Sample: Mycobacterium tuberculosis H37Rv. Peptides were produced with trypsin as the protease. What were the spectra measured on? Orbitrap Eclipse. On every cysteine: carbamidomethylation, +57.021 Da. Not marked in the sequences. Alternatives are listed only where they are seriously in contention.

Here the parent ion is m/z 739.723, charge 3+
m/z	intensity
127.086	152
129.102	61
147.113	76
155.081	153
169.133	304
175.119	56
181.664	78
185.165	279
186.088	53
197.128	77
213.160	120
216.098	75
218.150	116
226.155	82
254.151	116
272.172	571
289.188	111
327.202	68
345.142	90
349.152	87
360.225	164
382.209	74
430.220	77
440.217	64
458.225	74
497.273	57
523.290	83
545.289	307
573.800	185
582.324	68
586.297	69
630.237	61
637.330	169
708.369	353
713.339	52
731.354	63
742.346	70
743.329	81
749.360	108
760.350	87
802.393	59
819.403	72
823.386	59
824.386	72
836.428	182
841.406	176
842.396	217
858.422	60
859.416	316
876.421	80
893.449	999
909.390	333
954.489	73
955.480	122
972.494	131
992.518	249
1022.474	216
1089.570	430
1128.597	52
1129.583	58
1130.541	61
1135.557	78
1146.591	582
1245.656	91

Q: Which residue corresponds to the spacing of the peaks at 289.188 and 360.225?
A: Gap: 71.037 | Match: alanine (A) | Residue mass: 71.037

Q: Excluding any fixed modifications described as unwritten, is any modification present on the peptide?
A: No, none to report.

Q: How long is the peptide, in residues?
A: The peptide has 23 residues.

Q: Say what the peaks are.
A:
147.113: y1
218.150: y2
289.188: y3
360.225: y4
523.290: y5
637.330: y6
708.369: y7
836.428: y8
893.449: y9
992.518: y10
1089.570: y11
545.289: y11^2
1146.591: y12
573.800: y12^2
1245.656: y13
213.160: b2
327.202: b3
731.354: b7
802.393: b8
859.416: b9
972.494: b10
1128.597: b12
129.102: y1-H2O
819.403: y8-NH3
876.421: y9-NH3
497.273: b5-H2O
713.339: b7-H2O
841.406: b9-H2O
842.396: b9-NH3
954.489: b10-H2O
955.480: b10-NH3
185.165: a2
127.086: internal GP-CO
155.081: internal GP
169.133: internal PV-CO
186.088: internal GQ
197.128: internal PV
216.098: internal NT
254.151: internal VGP
349.152: internal ANY
382.209: internal PVGQ

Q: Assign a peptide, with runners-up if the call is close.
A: {"LVNTSSEAGLVGPVGQANYAAAK": 0.99}
Likely also present: ASADLLCYAQDPR (2+), giving y1 175.119, y2 272.172, b4 345.142, b5 458.225, y5 586.297, y6 749.360, y7 909.390, y8 1022.474, y9 1135.557